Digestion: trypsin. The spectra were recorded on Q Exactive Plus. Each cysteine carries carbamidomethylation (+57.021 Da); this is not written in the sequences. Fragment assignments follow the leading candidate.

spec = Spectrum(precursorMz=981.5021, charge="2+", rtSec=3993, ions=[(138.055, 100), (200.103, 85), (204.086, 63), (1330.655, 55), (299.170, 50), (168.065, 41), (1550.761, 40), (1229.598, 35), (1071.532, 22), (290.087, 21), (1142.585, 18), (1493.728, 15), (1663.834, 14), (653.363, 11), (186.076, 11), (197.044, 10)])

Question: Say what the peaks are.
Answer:
ion	m/z
y6	653.363
y10	1071.532
y11 +A	1142.585
y12 +S	1229.598
y13 +T	1330.655
y14 +Y	1493.728
y15 +G	1550.761
y16 +L	1663.834
b2 +AQ	200.103
b3 +V	299.170

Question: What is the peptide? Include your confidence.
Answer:
- AQVLGYTSATTTDQHGLAK | 99%

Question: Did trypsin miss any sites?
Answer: It has none.

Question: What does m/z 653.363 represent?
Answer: m/z 653.363 is labelled y6, which refers to the last 6 residues (QHGLAK), charge 1+.

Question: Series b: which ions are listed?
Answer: b2 and b3.